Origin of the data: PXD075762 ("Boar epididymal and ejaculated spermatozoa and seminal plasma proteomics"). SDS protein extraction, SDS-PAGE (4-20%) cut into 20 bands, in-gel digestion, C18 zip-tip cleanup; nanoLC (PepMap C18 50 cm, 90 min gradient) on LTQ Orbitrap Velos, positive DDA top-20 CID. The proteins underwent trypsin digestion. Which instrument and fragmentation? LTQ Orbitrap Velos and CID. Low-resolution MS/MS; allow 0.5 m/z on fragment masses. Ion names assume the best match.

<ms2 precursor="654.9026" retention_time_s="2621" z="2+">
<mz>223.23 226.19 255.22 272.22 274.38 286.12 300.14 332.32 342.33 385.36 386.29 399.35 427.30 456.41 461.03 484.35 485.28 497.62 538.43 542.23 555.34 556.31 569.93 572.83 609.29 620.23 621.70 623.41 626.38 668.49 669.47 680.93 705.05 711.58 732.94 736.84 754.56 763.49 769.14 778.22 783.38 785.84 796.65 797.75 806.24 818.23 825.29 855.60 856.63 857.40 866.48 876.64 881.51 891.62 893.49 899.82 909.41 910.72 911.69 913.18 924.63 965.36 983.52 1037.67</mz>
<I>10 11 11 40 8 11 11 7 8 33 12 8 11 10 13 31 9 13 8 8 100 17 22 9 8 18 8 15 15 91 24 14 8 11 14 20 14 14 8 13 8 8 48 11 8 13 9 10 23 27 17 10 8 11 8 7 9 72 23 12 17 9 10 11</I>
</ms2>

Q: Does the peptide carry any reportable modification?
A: Modifications to report: none.

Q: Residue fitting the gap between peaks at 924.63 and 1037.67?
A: The step is 113.04; leucine or isoleucine (L/I) has residue mass 113.08 and matches it.

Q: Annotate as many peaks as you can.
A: y3 +LPR (385.36), y4 +V (484.35), y5 +A (555.34), y6 +L (668.49), y7 +K (796.65), y8 +N (910.72), y10^2 +EV (569.93), b3 +LGE (300.14), b4 +V (399.35), b7 +NKL (754.56), b9 +AV (924.63), b10 +L (1037.67), y2-NH3 (255.22), y5-NH3 (538.43), y8-NH3 (893.49), b6-H2O (623.41), y2 or a3 (272.22), y3+i (386.29), y4+i (485.28), y5+i (556.31), y6+i (669.47), y7+i (797.75), y8+i (911.69)

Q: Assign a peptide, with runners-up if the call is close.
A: LGEVNKLAVLPR (confidence 99%)

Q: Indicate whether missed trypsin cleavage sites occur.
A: 1, C-terminal to K6.